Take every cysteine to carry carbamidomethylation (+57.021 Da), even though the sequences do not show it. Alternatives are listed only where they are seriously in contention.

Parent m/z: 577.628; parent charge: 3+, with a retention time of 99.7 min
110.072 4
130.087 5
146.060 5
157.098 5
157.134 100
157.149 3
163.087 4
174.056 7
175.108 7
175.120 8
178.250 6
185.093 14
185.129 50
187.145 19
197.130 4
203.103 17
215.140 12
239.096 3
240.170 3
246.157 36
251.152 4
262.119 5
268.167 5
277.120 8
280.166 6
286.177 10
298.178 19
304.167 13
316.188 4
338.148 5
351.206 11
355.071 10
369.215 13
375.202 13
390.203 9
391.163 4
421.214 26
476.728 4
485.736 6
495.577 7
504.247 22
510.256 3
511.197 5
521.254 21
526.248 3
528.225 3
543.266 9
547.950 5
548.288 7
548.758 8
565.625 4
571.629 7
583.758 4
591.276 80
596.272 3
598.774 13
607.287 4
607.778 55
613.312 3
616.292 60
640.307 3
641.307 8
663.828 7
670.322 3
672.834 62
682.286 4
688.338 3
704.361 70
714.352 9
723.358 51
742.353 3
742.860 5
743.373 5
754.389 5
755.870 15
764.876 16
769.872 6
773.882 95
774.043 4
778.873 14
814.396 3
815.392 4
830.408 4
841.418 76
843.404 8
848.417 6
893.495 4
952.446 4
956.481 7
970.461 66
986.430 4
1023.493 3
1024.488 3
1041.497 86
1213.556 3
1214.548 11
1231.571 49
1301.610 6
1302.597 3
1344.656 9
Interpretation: ALTTIW[+3.9949]AEHLSEEAR [90%]
Monoisotopic mass: 1729.8635 Da | Bond coverage: 13 of 14 | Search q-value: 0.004 | Protein: Large ribosomal subunit protein uL3 (rpl-3, P50880) | Residues: 101-115 | Protein's organism: Caenorhabditis elegans
What each peak is: 157.13 is a(2)+, 773.88 is y(13)++, 1041.50 is y(9)+, 591.28 is y(5)+, 841.42 is y(7)+, 704.36 is y(6)+, 970.46 is y(8)+, 672.83 is y(11)++, 616.29 is y(10)++, 607.78 is y(10)-NH3++, 723.36 is y(12)++, 185.13 is b(2)+, 1231.57 is y(10)+, 246.16 is y(2)+, 421.21 is y(7)++, 504.25 is y(4)+, 521.25 is y(9)++, 298.18 is int LTT-H2O, 187.15 is int LT-CO, 203.10 is int TT, 764.88 is y(13)-H2O++, 185.09 is int TT-H2O, 304.17 is int IW[+3.9949], 369.22 is b(4)-H2O+, 375.20 is y(3)+, 215.14 is int LT, 1214.55 is y(10)-NH3+, 286.18 is b(3)+, 1344.66 is y(11)+, 714.35 is y(12)-H2O++, 175.12 is y(1)+, 663.83 is y(11)-H2O++, 175.11 is int TT-CO, 571.63 is parent-H2O+++, 485.74 is y(8)++, 268.17 is b(3)-H2O+, 338.15 is int AEH, 262.12 is int W[+3.9949]A, 743.37 is b(13)++, 251.15 is int HL, 391.16 is int W[+3.9949]AE, 110.07 is H immonium, 197.13 is int LT-H2O, 476.73 is y(8)-H2O++, 607.29 is y(10)-H2O++, 952.45 is y(8)-H2O+, 316.19 is int LTT, 528.23 is int W[+3.9949]AEH, 1213.56 is y(10)-H2O+, 1023.49 is y(9)-H2O+

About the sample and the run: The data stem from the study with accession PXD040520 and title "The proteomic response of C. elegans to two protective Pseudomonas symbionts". Sample: Caenorhabditis elegans. Conditions of this sample: material: whole body; genotype: wild type; treatment: Escherichia coli OP50 (control); time: 12 h post L4 (young adult); medium: peptone-free medium plates. The digestion used trypsin. Peptides were fragmented with HCD and the spectra were recorded on Orbitrap Fusion Lumos.